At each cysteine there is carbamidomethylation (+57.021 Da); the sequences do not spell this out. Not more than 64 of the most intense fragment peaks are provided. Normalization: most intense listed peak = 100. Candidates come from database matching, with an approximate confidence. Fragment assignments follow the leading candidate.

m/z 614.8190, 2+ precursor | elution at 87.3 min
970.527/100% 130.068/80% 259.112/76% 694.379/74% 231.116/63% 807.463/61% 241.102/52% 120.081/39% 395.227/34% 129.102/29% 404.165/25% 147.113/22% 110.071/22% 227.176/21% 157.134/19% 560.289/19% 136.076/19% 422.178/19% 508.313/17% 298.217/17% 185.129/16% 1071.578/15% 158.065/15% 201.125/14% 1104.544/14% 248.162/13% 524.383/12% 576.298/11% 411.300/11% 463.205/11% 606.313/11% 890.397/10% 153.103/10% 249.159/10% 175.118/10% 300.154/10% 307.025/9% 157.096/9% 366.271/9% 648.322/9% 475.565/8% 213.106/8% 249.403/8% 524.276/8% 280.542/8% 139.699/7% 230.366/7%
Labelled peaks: 147.113 y1 +K; 248.162 y2 +T; 395.227 y3 +F; 508.313 y4 +I; 694.379 y6 +GE; 807.463 y7 +I; 970.527 y8 +Y; 1071.578 y9 +T; 158.065 b1 +[Delta:H(2)C(2)]-M; 259.112 b2 +T; 422.178 b3 +Y; 129.102 y1-H2O; 241.102 b2-H2O; 404.165 b3-H2O; 130.068 a1; 231.116 a2; 606.313 parent-NH3^2+; 300.154 int(IGE); 120.081 F immonium; 136.076 Y immonium
Candidate: [Delta:H(2)C(2)]-MTYIGEIFTK
Posterior probability: 85%
Close rivals: something else (prob. 15%)
Calculated monoisotopic mass: 1227.6209 Da
Precursor error: +2.0 ppm
Bond coverage: 8 of 9
Observed mass: 1227.623 Da

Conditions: The sample was sourced from Mus musculus. Sample conditions: material: primary myoblasts; genotype: floxed control (Tnf flox); time: 2 days differentiation; extract: cytoplasmic protein fraction. The sample was digested using trypsin. Measured on Orbitrap Exploris 480 (HCD).